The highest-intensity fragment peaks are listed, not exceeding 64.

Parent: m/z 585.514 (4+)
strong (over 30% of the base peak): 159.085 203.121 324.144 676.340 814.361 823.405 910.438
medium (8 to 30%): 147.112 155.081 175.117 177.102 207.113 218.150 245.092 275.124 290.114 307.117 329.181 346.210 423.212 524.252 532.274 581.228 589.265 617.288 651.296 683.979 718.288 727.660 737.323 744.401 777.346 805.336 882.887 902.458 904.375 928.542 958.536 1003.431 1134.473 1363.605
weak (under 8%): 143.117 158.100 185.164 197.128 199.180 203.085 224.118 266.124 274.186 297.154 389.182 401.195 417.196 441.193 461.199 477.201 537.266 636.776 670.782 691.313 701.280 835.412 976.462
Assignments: y1 147.112; y2 218.150; y3 346.210; y6 676.340; y7 823.405; y8 910.438; y9++ 524.252; y11++ 617.288; y14++ 814.361; y15++ 882.887; y17+++ 683.979; y18+++ 727.660; b3 290.114; b4 389.182; b10++ 589.265; b12+++ 477.201; b16++ 904.375; y3-NH3 329.181; y13-NH3++ 737.323; internal AM 203.085; internal HQ 266.124; internal HH 275.124; internal WH 324.144; internal MVW 417.196; internal VWH 423.212; internal WHH 461.199
Peptide matches: {"SAMVWHHQEADHSFGSWQAK": 0.99}
Molecular formula: C104H143N31O30S
Theoretical neutral mass: 2338.0338 Da
Measured neutral mass: 2338.027 Da

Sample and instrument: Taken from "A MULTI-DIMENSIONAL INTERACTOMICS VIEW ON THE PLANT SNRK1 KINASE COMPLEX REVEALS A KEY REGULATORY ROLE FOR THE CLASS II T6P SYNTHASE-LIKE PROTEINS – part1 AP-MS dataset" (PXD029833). Organism(s): Arabidopsis thaliana. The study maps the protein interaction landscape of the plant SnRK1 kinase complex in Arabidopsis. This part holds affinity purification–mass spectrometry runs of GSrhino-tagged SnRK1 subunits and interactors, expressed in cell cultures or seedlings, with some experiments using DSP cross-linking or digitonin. Peptides were produced with trypsin as the protease.